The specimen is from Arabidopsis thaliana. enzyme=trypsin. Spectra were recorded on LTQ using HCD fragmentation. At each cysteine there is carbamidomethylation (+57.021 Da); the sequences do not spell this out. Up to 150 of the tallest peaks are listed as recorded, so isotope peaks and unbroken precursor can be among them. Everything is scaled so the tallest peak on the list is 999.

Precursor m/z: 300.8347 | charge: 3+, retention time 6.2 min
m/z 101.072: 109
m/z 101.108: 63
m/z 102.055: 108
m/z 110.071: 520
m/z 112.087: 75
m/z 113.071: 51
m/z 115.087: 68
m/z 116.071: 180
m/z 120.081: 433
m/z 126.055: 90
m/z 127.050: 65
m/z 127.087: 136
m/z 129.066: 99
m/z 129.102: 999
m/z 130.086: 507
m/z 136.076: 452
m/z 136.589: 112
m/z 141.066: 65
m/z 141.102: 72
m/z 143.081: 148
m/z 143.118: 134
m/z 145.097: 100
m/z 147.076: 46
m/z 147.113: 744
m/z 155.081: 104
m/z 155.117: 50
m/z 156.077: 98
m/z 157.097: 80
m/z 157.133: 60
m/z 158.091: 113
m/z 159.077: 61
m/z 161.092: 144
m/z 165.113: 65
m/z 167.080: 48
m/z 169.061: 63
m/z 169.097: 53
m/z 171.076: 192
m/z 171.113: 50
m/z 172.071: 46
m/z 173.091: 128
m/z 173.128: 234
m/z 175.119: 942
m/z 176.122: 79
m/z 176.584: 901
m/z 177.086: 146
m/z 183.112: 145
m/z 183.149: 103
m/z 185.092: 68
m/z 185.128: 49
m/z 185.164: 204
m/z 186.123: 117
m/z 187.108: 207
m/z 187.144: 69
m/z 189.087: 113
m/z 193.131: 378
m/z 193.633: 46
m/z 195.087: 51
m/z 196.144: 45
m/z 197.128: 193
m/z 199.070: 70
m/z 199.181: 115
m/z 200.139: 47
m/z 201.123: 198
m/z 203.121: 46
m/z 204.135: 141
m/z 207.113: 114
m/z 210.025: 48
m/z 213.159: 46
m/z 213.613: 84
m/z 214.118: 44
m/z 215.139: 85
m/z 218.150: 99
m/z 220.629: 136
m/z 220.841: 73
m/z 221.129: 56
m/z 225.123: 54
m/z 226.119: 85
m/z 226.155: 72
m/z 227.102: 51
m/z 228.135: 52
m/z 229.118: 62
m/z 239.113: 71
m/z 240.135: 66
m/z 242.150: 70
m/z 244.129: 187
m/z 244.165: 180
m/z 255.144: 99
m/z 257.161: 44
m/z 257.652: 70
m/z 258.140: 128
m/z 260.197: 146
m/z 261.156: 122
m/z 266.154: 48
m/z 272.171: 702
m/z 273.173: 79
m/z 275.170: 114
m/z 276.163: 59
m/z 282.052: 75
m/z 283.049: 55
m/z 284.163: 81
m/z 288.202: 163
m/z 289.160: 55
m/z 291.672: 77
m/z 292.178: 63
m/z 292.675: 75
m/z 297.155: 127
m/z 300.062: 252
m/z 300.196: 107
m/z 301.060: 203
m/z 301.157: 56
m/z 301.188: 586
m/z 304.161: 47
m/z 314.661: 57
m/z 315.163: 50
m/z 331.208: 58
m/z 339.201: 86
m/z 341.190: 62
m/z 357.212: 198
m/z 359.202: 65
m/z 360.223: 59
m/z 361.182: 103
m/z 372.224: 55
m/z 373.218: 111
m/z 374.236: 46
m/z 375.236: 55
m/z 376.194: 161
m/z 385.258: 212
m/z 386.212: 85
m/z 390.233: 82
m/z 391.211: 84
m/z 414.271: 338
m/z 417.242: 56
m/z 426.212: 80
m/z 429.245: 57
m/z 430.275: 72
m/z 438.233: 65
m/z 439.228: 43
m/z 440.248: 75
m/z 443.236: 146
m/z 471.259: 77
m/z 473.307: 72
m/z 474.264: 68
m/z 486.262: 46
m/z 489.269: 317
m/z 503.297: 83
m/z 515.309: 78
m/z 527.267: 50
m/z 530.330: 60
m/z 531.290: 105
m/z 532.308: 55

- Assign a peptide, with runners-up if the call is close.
  KDITGNPR (confident)

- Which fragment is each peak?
  175.119  y1
272.171  y2
357.212  b3
244.129  b2
443.236  y4
220.629  b4-H2O 2+
158.091  y1-NH3
136.589  y2 2+
255.144  y2-NH3
339.201  b3-H2O
226.119  b2-H2O
386.212  y3
426.212  y4-NH3
273.173  y2 13C
176.122  y1 13C
440.248  b4-H2O
112.087  immonium R-NH3
101.108  a1
221.129  b4-H2O 2+ 13C
227.102  b2-NH3

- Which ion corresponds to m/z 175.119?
  m/z 175.119 is assigned as y1, that is, the last residue (R), charge 1+.